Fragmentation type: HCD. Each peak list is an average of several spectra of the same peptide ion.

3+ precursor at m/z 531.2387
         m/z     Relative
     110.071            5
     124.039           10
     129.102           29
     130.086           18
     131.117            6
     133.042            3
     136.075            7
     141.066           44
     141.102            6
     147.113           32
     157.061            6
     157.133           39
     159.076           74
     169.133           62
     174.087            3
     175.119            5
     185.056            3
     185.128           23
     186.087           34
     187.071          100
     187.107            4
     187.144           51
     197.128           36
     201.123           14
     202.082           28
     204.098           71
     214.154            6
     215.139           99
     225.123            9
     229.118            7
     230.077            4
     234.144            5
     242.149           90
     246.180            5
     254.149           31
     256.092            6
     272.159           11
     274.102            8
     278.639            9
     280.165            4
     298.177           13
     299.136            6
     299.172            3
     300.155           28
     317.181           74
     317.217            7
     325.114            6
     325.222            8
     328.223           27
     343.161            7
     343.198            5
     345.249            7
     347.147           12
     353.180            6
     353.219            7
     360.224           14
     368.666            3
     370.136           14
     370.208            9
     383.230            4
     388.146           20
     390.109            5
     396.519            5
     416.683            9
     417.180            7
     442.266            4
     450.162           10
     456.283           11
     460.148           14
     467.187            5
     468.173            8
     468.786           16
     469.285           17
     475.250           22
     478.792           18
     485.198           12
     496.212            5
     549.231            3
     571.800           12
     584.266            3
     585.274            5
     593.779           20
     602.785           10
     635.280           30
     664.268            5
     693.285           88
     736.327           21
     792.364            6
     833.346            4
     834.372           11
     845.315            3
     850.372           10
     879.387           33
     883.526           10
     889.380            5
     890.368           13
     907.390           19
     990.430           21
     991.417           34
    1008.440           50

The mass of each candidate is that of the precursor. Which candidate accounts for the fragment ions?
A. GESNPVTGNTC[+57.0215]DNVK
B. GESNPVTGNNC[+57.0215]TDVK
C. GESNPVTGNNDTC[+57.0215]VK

The peptide is GESNPVTGNTC[+57.0215]DNVK (A). b and y ions that find a matching peak: 16 for A, 13 for B and 13 for C.

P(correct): 0.99
Interpreted peaks:
129.10,y1-H2O
130.09,y1-NH3
133.04,C(cam) immonium
147.11,y1
159.08,a2
187.07,b2
246.18,y2
256.09,b3-H2O
274.10,b3
280.17,internal-PVT-H2O
298.18,internal-PVT
299.14,internal-SNP
343.20,y3-NH3
360.22,y3
368.67,y6²⁺
370.14,b4-H2O
388.15,b4
390.11,internal-C[+57.0215]DN
416.68,y7-H2O²⁺
417.18,y7-NH3²⁺
467.19,b5-H2O
468.17,b5-NH3
475.25,y4
485.20,b5
496.21,y9-NH3²⁺
584.27,b6
593.78,y11-H2O²⁺
602.79,y11²⁺
635.28,y5
736.33,y6
833.35,y7-NH3
850.37,y7
889.38,y8-H2O
890.37,y8-NH3
907.39,y8
990.43,y9-H2O
991.42,y9-NH3
1008.44,y9